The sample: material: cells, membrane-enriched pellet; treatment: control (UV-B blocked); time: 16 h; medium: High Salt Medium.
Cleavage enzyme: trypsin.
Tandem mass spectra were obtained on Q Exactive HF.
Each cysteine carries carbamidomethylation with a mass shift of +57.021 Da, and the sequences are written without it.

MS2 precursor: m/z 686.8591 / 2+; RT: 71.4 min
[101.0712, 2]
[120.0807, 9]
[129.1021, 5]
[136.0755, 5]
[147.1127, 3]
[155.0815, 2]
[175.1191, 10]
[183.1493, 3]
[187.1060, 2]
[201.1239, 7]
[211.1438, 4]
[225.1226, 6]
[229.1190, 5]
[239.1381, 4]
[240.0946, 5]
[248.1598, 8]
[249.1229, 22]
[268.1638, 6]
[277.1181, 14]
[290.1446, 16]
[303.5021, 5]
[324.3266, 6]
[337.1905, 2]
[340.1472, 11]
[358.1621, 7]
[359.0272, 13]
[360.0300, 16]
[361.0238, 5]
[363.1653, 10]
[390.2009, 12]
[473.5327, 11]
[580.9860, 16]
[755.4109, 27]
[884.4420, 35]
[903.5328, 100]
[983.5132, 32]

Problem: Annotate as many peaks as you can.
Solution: y1 +K (147.1127); y6 (755.4109); y7 +E (884.4420); y8 +V (983.5132); b2 +EF (277.1181); b3 +I (390.2009); y1-H2O (129.1021); a2 (249.1229); internal AYQ (363.1653); imm(Q) (101.0712); imm(F) (120.0807); imm(Y) (136.0755)

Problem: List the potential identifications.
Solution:
- EFIVEAYQVFK (confidence 99%)